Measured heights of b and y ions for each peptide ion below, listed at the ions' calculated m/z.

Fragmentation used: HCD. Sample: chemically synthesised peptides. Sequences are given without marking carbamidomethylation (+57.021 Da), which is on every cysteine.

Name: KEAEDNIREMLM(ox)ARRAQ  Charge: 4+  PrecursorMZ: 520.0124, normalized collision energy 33
[147.0764,86] (y1)
[201.1225,6] (y5^3+)
[218.1135,8] (y2)
[258.1448,22] (b2)
[301.1801,16] (y5^2+)
[329.1819,11] (b3)
[374.2146,11] (y3)
[431.2398,11] (y7^2+)
[458.2245,8] (b4)
[464.2517,18] (y11^3+)
[496.7600,32] (y8^2+)
[502.2660,234] (y12^3+)
[561.2814,52] (y9^2+)
[573.2515,29] (b5)
[607.3016,699] (y15^3+)
[608.7850,21] (b10^2+)
[644.3244,133] (b16^3+)
[650.3158,999] (y16^3+)
[665.3270,23] (b11^2+)

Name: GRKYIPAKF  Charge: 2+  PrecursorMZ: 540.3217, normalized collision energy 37
[166.0863,151] (y1)
[214.1299,71] (b2)
[294.1812,401] (y2)
[342.2248,68] (b3)
[358.2161,137] (b6^2+)
[365.2183,40] (y3)
[393.7347,70] (b7^2+)
[457.7822,123] (b8^2+)
[462.2711,120] (y4)
[505.2881,278] (b4)
[618.3722,758] (b5)
[715.4250,119] (b6)
[786.4621,999] (b7)
[914.5571,81] (b8)

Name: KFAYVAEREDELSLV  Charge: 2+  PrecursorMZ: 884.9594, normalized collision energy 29
[118.0863,56] (y1)
[231.1703,161] (y2)
[276.1707,133] (b2)
[318.2024,44] (y3)
[347.2078,128] (b3)
[431.2864,34] (y4)
[483.2638,38] (b8^2+)
[510.2711,141] (b4)
[605.2986,106] (b10^2+)
[609.3395,160] (b5)
[669.8199,346] (b11^2+)
[680.3766,93] (b6)
[726.3619,426] (b12^2+)
[769.8779,999] (b13^2+)
[826.4199,494] (b14^2+)
[960.4996,56] (y8)
[1089.5422,96] (y9)
[1160.5793,341] (y10)
[1209.5898,86] (b10)
[1259.6478,160] (y11)
[1338.6324,78] (b11)
[1422.7111,75] (y12)
[1451.7166,62] (b12)
[1493.7482,158] (y13)

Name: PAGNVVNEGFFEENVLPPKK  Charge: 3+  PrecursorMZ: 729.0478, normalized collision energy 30
[147.1128,165] (y1)
[169.0972,139] (b2)
[226.1186,104] (b3)
[275.2078,45] (y2)
[372.2605,81] (y3)
[439.2299,186] (b5)
[469.3133,999] (y4)
[538.2984,158] (b6)
[582.3973,148] (y5)
[600.8348,66] (y10^2+)
[652.3413,56] (b7)
[781.3839,123] (b8)
[795.5087,90] (y7)
[838.4053,148] (b9)
[923.4909,97] (y16^2+)
[924.5513,90] (y8)
[985.4738,169] (b10)
[1053.5939,140] (y9)
[1200.6624,125] (y10)

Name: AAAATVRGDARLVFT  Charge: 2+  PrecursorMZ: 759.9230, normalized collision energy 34
[120.0655,258] (y1)
[143.0815,409] (b2)
[214.1186,456] (b3)
[285.1557,139] (b4)
[520.7834,237] (b11^2+)
[577.3254,250] (b12^2+)
[626.8597,118] (b13^2+)
[700.3939,272] (b14^2+)
[706.4246,908] (y6)
[813.4213,999] (b9)
[878.4730,182] (y8)

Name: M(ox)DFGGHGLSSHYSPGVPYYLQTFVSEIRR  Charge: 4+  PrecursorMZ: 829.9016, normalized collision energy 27
[175.1190,103] (y1)
[222.6557,29] (y3^2+)
[263.0696,184] (b2)
[410.1380,118] (b3)
[549.2403,26] (b16^3+)
[557.9666,58] (y13^3+)
[571.7378,373] (b11^2+)
[642.3475,106] (y16^3+)
[653.2695,362] (b12^2+)
[661.2399,29] (b6)
[696.7855,568] (b13^2+)
[706.3882,37] (y11^2+)
[771.3989,79] (y19^3+)
[800.4096,50] (y20^3+)
[823.3568,152] (b16^2+)
[836.4463,728] (y13^2+)
[914.4912,132] (y15^2+)
[931.8084,43] (y24^3+)
[950.8156,47] (y25^3+)
[963.0176,999] (y16^2+)
[969.8228,346] (y26^3+)
[1005.4095,43] (b10)
[1006.5336,721] (y17^2+)
[1018.8455,128] (y27^3+)
[1088.0653,293] (y18^2+)
[1142.4684,43] (b11)

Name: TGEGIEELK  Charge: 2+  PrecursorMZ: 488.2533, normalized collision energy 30
[147.1128,295] (y1)
[159.0764,823] (b2)
[260.1969,259] (y2)
[288.1190,175] (b3)
[345.1405,76] (b4)
[389.2395,160] (y3)
[409.2187,28] (y7^2+)
[458.2245,43] (b5)
[518.2820,332] (y4)
[631.3661,136] (y5)
[688.3876,999] (y6)
[817.4302,505] (y7)
[874.4517,565] (y8)

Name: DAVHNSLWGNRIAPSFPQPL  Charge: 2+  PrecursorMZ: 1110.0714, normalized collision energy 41
[132.1019,53] (y1)
[187.0713,132] (b2)
[229.1547,999] (y2)
[286.1397,31] (b3)
[357.2133,8] (y3)
[423.1987,300] (b4)
[454.2660,53] (y4)
[537.2416,165] (b5)
[601.3344,13] (y5)
[624.2736,142] (b6)
[625.8049,56] (b11^2+)
[682.3469,17] (b12^2+)
[688.3665,7] (y6)
[717.8655,48] (b13^2+)
[737.3577,65] (b7)
[785.4192,20] (y7)
[809.9079,12] (b15^2+)
[856.4564,9] (y8)
[883.4421,11] (b16^2+)
[923.4370,26] (b8)
[967.5052,9] (y17^2+)
[980.4584,14] (b9)
[1094.5013,9] (b10)
[1125.6415,7] (y10)
[1239.6844,9] (y11)
[1250.6025,25] (b11)
[1296.7059,34] (y12)

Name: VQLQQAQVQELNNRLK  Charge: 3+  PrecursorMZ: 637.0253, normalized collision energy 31
[147.1128,26] (y1)
[228.1343,687] (b2)
[260.1969,11] (y2)
[341.2183,100] (b3)
[379.2376,9] (y6^2+)
[416.2980,12] (y3)
[443.7589,14] (y7^2+)
[469.2769,15] (b4)
[507.7882,57] (y8^2+)
[530.3409,58] (y4)
[557.3224,92] (y9^2+)
[597.3355,14] (b5)
[621.3517,87] (y10^2+)
[644.3839,158] (y5)
[656.8702,271] (y11^2+)
[668.3726,55] (b6)
[720.8995,336] (y12^2+)
[757.4679,184] (y6)
[784.9288,290] (y13^2+)
[796.4312,30] (b7)
[841.4708,999] (y14^2+)
[886.5105,228] (y7)
[905.5001,64] (y15^2+)
[1014.5691,337] (y8)
[1113.6375,215] (y9)
[1241.6960,114] (y10)
[1312.7332,116] (y11)
[1440.7917,52] (y12)

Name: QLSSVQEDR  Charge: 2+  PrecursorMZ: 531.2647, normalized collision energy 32
[175.1190,201] (y1)
[242.1499,153] (b2)
[274.1272,21] (y4^2+)
[290.1459,188] (y2)
[323.6614,62] (y5^2+)
[329.1819,37] (b3)
[367.1774,16] (y6^2+)
[410.6934,35] (y7^2+)
[416.2140,6] (b4)
[419.1885,253] (y3)
[467.2354,5] (y8^2+)
[515.2824,4] (b5)
[547.2471,763] (y4)
[646.3155,266] (y5)
[733.3475,287] (y6)
[772.3835,2] (b7)
[820.3795,999] (y7)
[887.4105,4] (b8)
[933.4636,66] (y8)

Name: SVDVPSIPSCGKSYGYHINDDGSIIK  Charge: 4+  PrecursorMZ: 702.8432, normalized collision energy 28
[147.1128,117] (y1)
[187.1077,518] (b2)
[260.1969,59] (y2)
[302.1347,999] (b3)
[401.2031,118] (b4)
[517.3344,79] (y5)
[556.2908,83] (y10^2+)
[632.3614,58] (y6)
[657.8215,21] (b13^2+)
[666.3331,42] (y12^2+)
[704.3336,395] (y19^3+)
[742.0283,100] (y20^3+)
[771.0389,51] (y21^3+)
[803.3899,890] (y22^3+)
[836.4127,49] (y23^3+)
[855.4283,26] (y15^2+)
[861.4312,104] (y8)
[874.7550,41] (y24^3+)
[883.9390,31] (y16^2+)
[963.9543,43] (y17^2+)
[974.5153,78] (y9)
[1007.4704,57] (y18^2+)
[1055.9967,772] (y19^2+)
[1111.5742,27] (y10)
[1112.5388,33] (y20^2+)
[1156.0548,46] (y21^2+)
[1204.5812,50] (y22^2+)

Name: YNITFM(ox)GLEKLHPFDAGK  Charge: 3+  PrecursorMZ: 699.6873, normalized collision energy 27
[147.1128,74] (y1)
[204.1343,14] (y2)
[275.1714,220] (y3)
[278.1135,866] (b2)
[317.6634,10] (y6^2+)
[386.1928,17] (y7^2+)
[390.1983,10] (y4)
[391.1976,175] (b3)
[442.7349,9] (y8^2+)
[492.2453,52] (b4)
[506.7823,44] (y9^2+)
[537.2667,16] (y5)
[571.3036,18] (y10^2+)
[634.3195,347] (y6)
[656.3564,119] (y12^2+)
[729.8741,178] (y13^2+)
[732.3712,91] (b12^2+)
[803.4083,342] (y14^2+)
[853.9322,999] (y15^2+)
[854.4318,875] (b14^2+)
[884.4625,53] (y8)
[910.4742,567] (y16^2+)
[911.9453,143] (b15^2+)
[967.4957,187] (y17^2+)
[975.9745,17] (b17^2+)

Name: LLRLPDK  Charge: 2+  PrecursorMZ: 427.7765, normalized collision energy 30
[147.1128,720] (y1)
[227.1754,65] (b2)
[248.6839,37] (b4^2+)
[262.1397,79] (y2)
[359.1925,106] (y3)
[383.2765,265] (b3)
[496.3606,203] (b4)
[628.3777,298] (y5)
[708.4403,999] (b6)
[741.4617,305] (y6)

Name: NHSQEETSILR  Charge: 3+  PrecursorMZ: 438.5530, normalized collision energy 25
[175.1190,101] (y1)
[234.1035,22] (b4^2+)
[244.6632,26] (y4^2+)
[252.1091,289] (b2)
[288.2030,404] (y2)
[295.1870,133] (y5^2+)
[298.6248,98] (b5^2+)
[339.1411,73] (b3)
[363.1461,73] (b6^2+)
[401.2871,384] (y3)
[413.6699,77] (b7^2+)
[467.1997,289] (b4)
[488.3191,975] (y4)
[589.3668,999] (y5)
[596.2423,612] (b5)
[718.4094,226] (y6)
[725.2849,359] (b6)
[826.3326,33] (b7)